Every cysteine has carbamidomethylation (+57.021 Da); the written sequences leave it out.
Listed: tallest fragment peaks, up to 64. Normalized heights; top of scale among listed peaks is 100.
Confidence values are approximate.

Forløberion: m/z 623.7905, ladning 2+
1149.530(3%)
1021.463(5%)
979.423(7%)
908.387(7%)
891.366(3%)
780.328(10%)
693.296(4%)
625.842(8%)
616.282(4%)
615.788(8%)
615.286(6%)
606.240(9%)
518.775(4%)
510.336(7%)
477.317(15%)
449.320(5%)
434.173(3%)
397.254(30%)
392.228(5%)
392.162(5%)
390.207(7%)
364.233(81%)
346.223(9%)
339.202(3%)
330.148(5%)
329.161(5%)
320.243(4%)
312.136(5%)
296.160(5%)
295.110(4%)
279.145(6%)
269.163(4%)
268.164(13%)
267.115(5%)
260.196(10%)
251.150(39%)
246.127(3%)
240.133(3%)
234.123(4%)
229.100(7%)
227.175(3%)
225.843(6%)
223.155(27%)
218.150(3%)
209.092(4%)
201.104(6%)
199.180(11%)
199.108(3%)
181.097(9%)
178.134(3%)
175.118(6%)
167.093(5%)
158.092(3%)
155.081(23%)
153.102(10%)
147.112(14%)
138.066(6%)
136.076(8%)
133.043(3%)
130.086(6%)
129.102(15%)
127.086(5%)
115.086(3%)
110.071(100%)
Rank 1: PGLAQSGMDQSR, probability 0.99
Mods: none; Formula: C49H83N17O19S; Mass error: -8.6 ppm; Share of listed intensity explained: 17%; Cleavages seen: 8 of 11; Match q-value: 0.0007; Protein: SWI/SNF-related matrix-associated actin-dependent regulator of chromatin subfamily D member 1 (SMARCD1, Q96GM5); Protein positions: 89-100; Measured neutral mass: 1245.566 Da; Order not fixed by the main ion series: G7-D9, Q10-S11
Labelled peaks: 127.086 [a2], 155.081 [b2], 158.092 [y1-NH3], 175.118 [y1], 268.164 [b3], 339.202 [b4], 390.207 [y3], 615.286 [precursor-NH3 2+], 615.788 [precursor-NH3 2+ isotope], 693.296 [y6], 780.328 [y7], 891.366 [y8-NH3], 908.387 [y8], 979.423 [y9], 1149.530 [y11]

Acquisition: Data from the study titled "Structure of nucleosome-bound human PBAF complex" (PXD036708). Sampled organism(s): Homo sapiens. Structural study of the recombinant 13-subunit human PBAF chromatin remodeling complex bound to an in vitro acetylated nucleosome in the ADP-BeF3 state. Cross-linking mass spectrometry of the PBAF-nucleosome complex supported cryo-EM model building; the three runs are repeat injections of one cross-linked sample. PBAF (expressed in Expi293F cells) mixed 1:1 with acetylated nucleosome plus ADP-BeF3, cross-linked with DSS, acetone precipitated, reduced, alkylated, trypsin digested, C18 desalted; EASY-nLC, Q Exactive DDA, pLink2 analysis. The protease here was trypsin. Measured on Q Exactive (HCD).